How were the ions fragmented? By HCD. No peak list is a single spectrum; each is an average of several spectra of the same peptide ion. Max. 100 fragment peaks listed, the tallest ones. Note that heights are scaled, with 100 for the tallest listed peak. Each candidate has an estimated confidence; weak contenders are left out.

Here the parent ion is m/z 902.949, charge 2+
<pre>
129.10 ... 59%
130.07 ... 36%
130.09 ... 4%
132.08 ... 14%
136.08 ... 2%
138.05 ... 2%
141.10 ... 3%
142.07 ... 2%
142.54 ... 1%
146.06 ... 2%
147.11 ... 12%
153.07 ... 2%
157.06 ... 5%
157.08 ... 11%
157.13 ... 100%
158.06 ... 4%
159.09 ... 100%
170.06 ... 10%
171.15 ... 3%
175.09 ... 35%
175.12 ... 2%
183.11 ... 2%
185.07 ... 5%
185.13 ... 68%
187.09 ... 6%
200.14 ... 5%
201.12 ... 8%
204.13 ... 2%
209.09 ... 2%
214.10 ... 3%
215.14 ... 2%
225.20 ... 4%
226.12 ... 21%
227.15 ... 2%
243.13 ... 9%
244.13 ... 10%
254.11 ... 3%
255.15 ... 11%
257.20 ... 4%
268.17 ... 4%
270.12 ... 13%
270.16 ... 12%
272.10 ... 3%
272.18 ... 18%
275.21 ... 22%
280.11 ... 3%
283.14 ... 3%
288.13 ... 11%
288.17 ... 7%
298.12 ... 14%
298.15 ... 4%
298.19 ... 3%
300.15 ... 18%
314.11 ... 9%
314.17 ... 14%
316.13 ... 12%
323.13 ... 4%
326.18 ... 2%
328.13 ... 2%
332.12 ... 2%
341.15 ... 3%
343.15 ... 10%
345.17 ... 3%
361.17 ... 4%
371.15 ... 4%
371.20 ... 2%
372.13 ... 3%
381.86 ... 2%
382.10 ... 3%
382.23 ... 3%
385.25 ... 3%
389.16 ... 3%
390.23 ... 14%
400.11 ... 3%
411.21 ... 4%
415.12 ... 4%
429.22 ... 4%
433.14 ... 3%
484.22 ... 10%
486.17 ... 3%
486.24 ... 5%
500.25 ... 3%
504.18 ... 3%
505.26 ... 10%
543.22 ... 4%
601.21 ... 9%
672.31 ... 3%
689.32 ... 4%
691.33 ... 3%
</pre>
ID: ALEWLADIW(+15.99)WDDKK
Probability: 0.60
Competing matches: ALEWLADIWW(+15.99)DDKK (0.30); ALEW(+15.99)LADIWWDDKK (0.05)
These differ only in where the modification sits.
Fragment ions under the best match:
m/z 159.09: Imm-W
m/z 157.13: a2
m/z 185.13: b2
m/z 129.10: y1-H2O
m/z 275.21: y2
m/z 300.15: internal LAD
m/z 390.23: y3
m/z 314.17: b3
m/z 147.11: y1
m/z 505.26: y4
m/z 486.24: internal WLAD
m/z 411.21: internal LEW-H2O
m/z 429.22: internal LEW
m/z 257.20: y2-H2O
m/z 130.09: y1-NH3
m/z 500.25: b4
m/z 691.33: y5
m/z 504.18: internal W(+15.99)WD
m/z 371.20: internal WLA